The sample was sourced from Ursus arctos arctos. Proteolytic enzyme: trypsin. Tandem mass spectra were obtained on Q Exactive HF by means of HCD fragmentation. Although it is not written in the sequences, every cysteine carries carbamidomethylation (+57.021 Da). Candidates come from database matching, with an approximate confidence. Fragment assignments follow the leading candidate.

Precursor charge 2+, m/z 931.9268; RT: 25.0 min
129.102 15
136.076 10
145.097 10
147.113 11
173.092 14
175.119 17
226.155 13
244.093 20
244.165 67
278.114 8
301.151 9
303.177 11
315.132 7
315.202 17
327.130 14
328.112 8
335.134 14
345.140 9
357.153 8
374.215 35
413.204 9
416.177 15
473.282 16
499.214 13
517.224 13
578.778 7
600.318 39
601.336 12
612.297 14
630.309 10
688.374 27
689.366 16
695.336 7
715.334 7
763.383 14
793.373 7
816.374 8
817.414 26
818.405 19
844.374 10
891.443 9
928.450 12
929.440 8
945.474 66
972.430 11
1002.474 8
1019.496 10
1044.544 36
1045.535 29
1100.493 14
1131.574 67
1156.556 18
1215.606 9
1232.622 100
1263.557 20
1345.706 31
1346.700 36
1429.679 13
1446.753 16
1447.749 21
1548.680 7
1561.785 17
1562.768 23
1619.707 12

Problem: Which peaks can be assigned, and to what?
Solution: y1-H2O = 129.10, imm Y = 136.08, y1 = 147.11, y2-H2O = 226.16, y2 = 244.17, b2 = 278.11, y3 = 315.20, b3 = 335.13, y10 2+ = 578.78, y6 = 600.32, y12 2+ = 715.33, y7 = 763.38, y14 2+ = 793.37, a7 = 816.37, b7 = 844.37, y8 = 891.44, b8 = 972.43, y9-NH3 = 1002.47, y9 = 1019.50, b9 = 1100.49, y10 = 1156.56, b10 = 1263.56, y12 = 1429.68, b13 = 1548.68, b14 = 1619.71

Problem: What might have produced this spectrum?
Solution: YNGVSWHQQYPGMAPK
Confidence: 0.90
Alternative assignments: none found